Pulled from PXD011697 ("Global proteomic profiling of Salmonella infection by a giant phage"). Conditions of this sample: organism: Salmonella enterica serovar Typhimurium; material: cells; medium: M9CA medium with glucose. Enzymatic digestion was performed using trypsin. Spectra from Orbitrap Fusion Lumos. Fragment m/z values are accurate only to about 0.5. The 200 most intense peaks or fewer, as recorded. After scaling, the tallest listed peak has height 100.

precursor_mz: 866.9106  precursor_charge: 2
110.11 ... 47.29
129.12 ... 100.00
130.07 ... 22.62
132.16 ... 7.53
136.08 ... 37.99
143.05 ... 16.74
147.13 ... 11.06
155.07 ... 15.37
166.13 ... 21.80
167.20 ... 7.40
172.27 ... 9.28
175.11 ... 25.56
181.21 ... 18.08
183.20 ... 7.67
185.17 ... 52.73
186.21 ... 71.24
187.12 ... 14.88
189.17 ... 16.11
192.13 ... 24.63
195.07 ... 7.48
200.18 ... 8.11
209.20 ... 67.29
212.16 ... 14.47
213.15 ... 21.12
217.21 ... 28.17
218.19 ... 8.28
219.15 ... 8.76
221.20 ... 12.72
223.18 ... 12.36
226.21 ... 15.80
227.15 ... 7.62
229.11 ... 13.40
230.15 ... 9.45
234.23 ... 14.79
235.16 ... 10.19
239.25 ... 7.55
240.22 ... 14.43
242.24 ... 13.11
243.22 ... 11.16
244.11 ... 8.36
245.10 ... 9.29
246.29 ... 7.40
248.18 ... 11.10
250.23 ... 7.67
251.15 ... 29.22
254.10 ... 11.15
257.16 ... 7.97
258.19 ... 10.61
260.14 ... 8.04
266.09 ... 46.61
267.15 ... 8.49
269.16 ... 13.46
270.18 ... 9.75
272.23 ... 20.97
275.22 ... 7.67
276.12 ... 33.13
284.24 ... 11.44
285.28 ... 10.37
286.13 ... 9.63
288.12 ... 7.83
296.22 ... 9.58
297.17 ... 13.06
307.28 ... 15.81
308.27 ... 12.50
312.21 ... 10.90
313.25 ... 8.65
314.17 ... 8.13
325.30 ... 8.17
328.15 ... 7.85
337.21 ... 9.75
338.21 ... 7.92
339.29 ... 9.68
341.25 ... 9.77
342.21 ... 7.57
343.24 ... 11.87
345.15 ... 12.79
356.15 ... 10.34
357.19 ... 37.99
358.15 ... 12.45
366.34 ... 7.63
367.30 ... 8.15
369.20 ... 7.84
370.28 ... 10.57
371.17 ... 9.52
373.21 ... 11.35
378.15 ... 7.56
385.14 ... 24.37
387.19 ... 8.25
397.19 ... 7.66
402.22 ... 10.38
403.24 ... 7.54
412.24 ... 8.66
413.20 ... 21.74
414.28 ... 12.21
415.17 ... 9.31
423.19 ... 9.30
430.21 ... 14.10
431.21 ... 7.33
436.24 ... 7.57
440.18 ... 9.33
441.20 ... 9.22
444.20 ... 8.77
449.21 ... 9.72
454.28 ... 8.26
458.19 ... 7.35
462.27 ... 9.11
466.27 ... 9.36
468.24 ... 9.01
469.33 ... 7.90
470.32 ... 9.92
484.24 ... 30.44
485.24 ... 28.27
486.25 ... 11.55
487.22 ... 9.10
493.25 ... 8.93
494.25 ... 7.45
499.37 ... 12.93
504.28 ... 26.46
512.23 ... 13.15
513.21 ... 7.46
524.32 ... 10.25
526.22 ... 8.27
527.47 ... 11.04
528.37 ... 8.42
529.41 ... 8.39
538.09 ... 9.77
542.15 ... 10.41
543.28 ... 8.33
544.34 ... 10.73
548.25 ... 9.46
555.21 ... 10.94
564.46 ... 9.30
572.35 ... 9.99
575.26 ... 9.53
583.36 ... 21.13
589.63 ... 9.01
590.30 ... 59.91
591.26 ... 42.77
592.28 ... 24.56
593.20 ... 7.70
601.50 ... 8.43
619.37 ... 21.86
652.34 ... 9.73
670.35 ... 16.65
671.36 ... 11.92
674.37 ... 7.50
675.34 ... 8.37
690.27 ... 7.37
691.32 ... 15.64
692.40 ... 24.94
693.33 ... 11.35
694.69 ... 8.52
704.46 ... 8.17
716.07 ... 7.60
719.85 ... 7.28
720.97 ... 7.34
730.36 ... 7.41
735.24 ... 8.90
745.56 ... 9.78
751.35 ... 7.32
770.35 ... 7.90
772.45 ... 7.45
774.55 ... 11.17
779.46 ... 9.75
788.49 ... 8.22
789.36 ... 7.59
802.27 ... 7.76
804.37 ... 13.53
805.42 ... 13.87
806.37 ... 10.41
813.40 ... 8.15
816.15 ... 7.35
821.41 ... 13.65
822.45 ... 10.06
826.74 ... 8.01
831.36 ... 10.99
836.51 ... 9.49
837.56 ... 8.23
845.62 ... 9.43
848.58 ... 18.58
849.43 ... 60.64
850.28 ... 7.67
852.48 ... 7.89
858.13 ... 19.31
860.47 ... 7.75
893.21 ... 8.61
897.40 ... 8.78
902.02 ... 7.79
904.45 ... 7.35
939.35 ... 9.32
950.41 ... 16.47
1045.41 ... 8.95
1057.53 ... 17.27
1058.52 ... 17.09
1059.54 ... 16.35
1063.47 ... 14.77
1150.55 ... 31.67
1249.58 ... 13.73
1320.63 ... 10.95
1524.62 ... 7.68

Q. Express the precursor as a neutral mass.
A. The value is 1731.807 Da, the product of (m/z − 1.00728) and 2.

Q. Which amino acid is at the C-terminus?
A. Residue: arginine (R).

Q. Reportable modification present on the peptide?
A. No, there is none to report.

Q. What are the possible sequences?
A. AHGFAVSLESDDVETR [0.99]

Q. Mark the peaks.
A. H immonium = 110.11, y1 = 175.11, b2 = 209.20, b3-18 = 248.18, y2-18 = 258.19, b3 = 266.09, y2 = 276.12, y3-18 = 387.19, b4 = 413.20, b5-18 = 466.27, b5 = 484.24, y4 = 504.28, b6 = 583.36, y5 = 619.37, b7-18 = 652.34, b7 = 670.35, y7-17 = 804.37, y7 = 821.41, precursor-18^2 = 858.13, y8 = 950.41, y9 = 1063.47, y10 = 1150.55, y11 = 1249.58, y12 = 1320.63, y14 = 1524.62

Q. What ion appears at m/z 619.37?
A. The annotation at m/z 619.37 is y5, which stands for the last 5 residues (DVETR), charge 1+.